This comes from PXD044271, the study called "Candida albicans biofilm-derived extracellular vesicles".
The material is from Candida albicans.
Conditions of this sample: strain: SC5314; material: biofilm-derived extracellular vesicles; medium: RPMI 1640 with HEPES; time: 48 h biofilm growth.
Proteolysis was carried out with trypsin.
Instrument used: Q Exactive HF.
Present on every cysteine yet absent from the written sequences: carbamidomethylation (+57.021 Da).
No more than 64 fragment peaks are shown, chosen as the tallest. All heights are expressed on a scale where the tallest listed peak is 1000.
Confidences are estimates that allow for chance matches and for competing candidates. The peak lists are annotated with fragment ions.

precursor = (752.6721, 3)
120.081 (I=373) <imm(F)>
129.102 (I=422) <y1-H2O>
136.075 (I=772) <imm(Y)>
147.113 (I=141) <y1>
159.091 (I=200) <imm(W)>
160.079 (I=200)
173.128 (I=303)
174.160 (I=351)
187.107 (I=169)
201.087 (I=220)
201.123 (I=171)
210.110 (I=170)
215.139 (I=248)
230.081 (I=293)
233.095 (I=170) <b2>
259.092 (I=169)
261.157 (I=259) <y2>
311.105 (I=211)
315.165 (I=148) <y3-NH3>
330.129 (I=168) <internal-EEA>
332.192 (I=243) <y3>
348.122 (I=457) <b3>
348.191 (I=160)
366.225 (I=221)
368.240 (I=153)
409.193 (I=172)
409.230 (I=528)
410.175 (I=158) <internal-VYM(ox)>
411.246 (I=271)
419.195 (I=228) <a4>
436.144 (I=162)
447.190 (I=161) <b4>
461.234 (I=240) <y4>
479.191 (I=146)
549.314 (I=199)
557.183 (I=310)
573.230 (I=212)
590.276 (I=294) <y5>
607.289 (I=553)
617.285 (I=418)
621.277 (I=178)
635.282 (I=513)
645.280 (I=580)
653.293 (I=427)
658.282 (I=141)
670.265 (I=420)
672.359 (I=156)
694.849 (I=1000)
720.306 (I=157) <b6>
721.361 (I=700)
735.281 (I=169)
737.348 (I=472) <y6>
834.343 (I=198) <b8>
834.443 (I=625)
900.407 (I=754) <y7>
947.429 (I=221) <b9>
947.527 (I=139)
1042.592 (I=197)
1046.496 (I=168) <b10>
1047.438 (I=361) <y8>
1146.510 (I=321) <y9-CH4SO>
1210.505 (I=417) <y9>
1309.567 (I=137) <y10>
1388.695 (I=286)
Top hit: MTDVWSGGIVYM(ox)YFEEANK (confidence 99%)
Elemental formula: C102H146N22O32S2 | Bonds covered: 15 of 18 | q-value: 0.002 | Observed mass: 2254.994 Da